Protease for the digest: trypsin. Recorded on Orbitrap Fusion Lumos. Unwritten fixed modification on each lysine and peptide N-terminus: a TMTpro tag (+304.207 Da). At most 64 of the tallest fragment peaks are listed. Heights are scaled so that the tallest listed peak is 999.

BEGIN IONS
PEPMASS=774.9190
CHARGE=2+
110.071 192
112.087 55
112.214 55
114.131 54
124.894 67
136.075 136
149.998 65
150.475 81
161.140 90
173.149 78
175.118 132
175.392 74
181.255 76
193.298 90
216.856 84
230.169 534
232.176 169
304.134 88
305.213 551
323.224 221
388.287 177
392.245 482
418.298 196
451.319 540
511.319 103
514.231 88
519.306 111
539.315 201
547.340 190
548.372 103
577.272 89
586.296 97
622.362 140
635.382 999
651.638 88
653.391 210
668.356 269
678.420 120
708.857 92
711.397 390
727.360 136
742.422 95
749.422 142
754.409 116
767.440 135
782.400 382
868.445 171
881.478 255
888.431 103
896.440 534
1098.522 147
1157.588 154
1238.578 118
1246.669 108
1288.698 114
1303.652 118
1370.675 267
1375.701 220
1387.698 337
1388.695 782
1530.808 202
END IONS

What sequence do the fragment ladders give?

Neutral precursor mass: 1547.823 Da, from m/z 774.9190 at charge 2+.

From the C-terminus, the y series, with water plus one proton (19.018) as its origin:
y1 451.319: +432.301 = K(+304.21)
y? 653.391: +202.072 = possibly A + M, or C + V, or D + S (order not shown)
y? 767.440: +114.049 = N
y? 881.478: +114.038 = N
y? 1157.588: +276.110 = possibly E + F (order not shown)
Last y ion to whole peptide (MH+): 391.24 = S with the terminal +304.21

b series, read from the N-terminus, starting from a proton (1.007):
b1 392.245: +391.238 = S with the terminal +304.21
b2 539.315: +147.070 = F
b3 668.356: +129.041 = E
b4 782.400: +114.044 = N
b5 896.440: +114.040 = N
b? 1098.522: +202.082 = possibly A + M, or C + V, or T + T (order not shown)
Last b ion to MH+ minus water: 432.30 = K(+304.21)

Partial sequence: SFENN[202.082 Da]K.

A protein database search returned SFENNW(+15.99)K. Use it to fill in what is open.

202.082 Da is W(+15.99), whose residues add up to 202.074.
Peptide mass: 1547.823 Da (calculated).

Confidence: probable
Fragment matches: 635.382 -> y2-H2O; 305.213 -> whole tag; 451.319 -> y1; 896.440 -> b5; 392.245 -> b1; 782.400 -> b4; 668.356 -> b3; 881.478 -> y4; 653.391 -> y2; 539.315 -> b2; 868.445 -> a5; 1157.588 -> y6; 1098.522 -> b6; 749.422 -> y3-H2O; 767.440 -> y3; 754.409 -> a4; 511.319 -> a2